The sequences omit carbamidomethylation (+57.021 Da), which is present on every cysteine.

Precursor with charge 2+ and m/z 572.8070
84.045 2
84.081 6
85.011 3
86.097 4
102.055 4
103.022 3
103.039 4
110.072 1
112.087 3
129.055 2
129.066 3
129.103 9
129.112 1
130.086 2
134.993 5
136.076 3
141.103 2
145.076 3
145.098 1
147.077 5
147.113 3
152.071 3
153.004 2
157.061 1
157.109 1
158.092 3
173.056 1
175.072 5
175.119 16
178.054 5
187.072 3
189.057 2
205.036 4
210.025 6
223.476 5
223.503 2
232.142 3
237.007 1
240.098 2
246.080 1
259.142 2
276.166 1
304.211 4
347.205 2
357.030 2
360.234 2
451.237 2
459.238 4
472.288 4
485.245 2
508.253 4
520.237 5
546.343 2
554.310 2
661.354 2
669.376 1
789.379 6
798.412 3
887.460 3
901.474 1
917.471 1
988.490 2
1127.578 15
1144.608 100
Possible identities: {"RAQELAEATR": "90%"}
PTMs: none
Precursor mass error: -0.2 ppm
Taxon: Saccharomyces cerevisiae
Residues the ladder does not order: R1-A2, Q3-E4, L5-A6
Assigned peaks:
175.119 → y1
276.166 → y2
347.205 → y3
917.471 → y8
459.238 → y8^2
485.245 → b4
669.376 → b6
798.412 → b7
157.109 → y1-18
158.092 → y1-17
259.142 → y2-17
129.112 → a1
1144.608 → p
84.045 → imm E-18
86.097 → imm L/I
102.055 → imm E
112.087 → imm R-17

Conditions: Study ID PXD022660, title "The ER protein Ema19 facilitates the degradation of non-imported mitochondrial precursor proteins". Organisms in this study: Chlamydomonas reinhardtii and Saccharomyces cerevisiae. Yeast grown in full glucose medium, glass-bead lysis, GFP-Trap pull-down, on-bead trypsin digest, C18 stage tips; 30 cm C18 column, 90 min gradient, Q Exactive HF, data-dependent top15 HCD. The sample: material: cell lysate; medium: full medium with 2% glucose; extract: GFP-Trap co-immunoprecipitation, on-bead tryptic digest. The enzyme used for digestion was trypsin. Instrument used: Q Exactive HF. These are deconvoluted peaks, so an ion of higher charge, the precursor included, can appear at its 1+ m/z.